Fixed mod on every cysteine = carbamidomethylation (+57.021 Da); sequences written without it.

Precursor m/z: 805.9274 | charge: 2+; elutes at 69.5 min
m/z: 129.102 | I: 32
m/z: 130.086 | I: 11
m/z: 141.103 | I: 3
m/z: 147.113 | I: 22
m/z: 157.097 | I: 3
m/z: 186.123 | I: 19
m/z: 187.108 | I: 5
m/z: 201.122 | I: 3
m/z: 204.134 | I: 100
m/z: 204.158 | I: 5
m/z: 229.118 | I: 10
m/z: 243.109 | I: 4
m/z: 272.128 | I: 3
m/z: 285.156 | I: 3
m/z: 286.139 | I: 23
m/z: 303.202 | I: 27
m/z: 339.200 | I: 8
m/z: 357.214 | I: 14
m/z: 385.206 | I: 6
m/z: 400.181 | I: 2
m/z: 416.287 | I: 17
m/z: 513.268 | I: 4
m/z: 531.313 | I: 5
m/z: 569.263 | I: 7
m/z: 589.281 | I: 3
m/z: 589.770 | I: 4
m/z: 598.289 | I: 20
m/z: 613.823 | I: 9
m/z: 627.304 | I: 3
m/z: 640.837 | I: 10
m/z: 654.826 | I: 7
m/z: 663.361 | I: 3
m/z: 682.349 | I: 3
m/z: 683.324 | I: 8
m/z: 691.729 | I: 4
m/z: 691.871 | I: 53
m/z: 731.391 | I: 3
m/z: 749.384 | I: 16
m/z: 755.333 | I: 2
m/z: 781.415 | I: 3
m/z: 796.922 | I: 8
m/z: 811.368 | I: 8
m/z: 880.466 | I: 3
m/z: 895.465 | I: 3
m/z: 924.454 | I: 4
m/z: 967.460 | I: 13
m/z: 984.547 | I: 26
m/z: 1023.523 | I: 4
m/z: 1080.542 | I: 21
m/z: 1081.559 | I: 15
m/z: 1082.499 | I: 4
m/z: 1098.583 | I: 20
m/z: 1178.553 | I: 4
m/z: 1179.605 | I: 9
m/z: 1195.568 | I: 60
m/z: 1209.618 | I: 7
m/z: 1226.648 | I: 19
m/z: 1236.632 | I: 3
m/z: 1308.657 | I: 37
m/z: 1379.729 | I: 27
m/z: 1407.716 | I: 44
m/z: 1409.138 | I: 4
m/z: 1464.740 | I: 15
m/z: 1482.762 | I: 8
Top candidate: LDGVQNPRAEDLVGK (confidence 99%)
Modifications: none
Calculated monoisotopic mass: 1609.8424 Da
Error: -1.3 ppm
Intensity explained: 87%
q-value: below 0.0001
Protein: Complement C3 (C3, P01024)
Residues: 308-322
Peptide ends: one end was not made by the enzyme
Order taken from the database: P7-R8, A9-E10
Assigned peaks:
m/z: 129.102 | I: 32 y(1)-H2O
m/z: 130.086 | I: 11 y(1)-NH3
m/z: 141.103 | I: 3 ?
m/z: 147.113 | I: 22 y(1)
m/z: 157.097 | I: 3 internal GV
m/z: 186.123 | I: 19 y(2)-H2O
m/z: 187.108 | I: 5 y(2)-NH3
m/z: 201.122 | I: 3 a(2)
m/z: 204.134 | I: 100 y(2)
m/z: 204.158 | I: 5 ?
m/z: 229.118 | I: 10 b(2)
m/z: 243.109 | I: 4 internal QN
m/z: 272.128 | I: 3 ?
m/z: 285.156 | I: 3 internal GVQ
m/z: 286.139 | I: 23 b(3)
m/z: 303.202 | I: 27 y(3)
m/z: 339.200 | I: 8 ?
m/z: 357.214 | I: 14 a(4)
m/z: 385.206 | I: 6 b(4)
m/z: 400.181 | I: 2 internal DGVQ
m/z: 416.287 | I: 17 y(4)
m/z: 513.268 | I: 4 b(5)
m/z: 531.313 | I: 5 y(5)
m/z: 569.263 | I: 7 internal PRAED
m/z: 589.281 | I: 3 b(11)-H2O^2+
m/z: 589.770 | I: 4 b(11)-NH3^2+
m/z: 598.289 | I: 20 b(11)^2+
m/z: 613.823 | I: 9 y(11)^2+
m/z: 627.304 | I: 3 b(6)
m/z: 640.837 | I: 10 ?
m/z: 654.826 | I: 7 b(12)^2+
m/z: 663.361 | I: 3 y(12)^2+
m/z: 682.349 | I: 3 internal PRAEDL
m/z: 683.324 | I: 8 ?
m/z: 691.729 | I: 4 ?
m/z: 691.871 | I: 53 y(13)^2+
m/z: 731.391 | I: 3 y(7)
m/z: 749.384 | I: 16 y(14)^2+
m/z: 755.333 | I: 2 ?
m/z: 781.415 | I: 3 ?
m/z: 796.922 | I: 8 p-H2O^2+
m/z: 811.368 | I: 8 ?
m/z: 880.466 | I: 3 b(8)
m/z: 895.465 | I: 3 ?
m/z: 924.454 | I: 4 ?
m/z: 967.460 | I: 13 ?
m/z: 984.547 | I: 26 y(9)
m/z: 1023.523 | I: 4 ?
m/z: 1080.542 | I: 21 b(10)
m/z: 1081.559 | I: 15 y(10)-NH3
m/z: 1082.499 | I: 4 ?
m/z: 1098.583 | I: 20 y(10)
m/z: 1178.553 | I: 4 b(11)-NH3
m/z: 1179.605 | I: 9 ?
m/z: 1195.568 | I: 60 b(11)
m/z: 1209.618 | I: 7 y(11)-NH3
m/z: 1226.648 | I: 19 y(11)
m/z: 1236.632 | I: 3 ?
m/z: 1308.657 | I: 37 b(12)
m/z: 1379.729 | I: 27 a(13)
m/z: 1407.716 | I: 44 b(13)
m/z: 1409.138 | I: 4 ?
m/z: 1464.740 | I: 15 b(14)
m/z: 1482.762 | I: 8 ?

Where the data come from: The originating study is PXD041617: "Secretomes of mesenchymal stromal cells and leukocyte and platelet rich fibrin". In terms of species, the sample is from Homo sapiens. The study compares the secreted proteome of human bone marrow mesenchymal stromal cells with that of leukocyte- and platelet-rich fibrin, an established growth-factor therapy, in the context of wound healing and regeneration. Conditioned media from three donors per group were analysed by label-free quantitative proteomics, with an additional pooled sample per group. Experimental condition: material: L-PRF conditioned medium; extract: conditioned medium, 3 kDa ultrafiltration. The enzyme used for digestion was trypsin. MS/MS on LTQ Orbitrap Elite, fragmentation by HCD.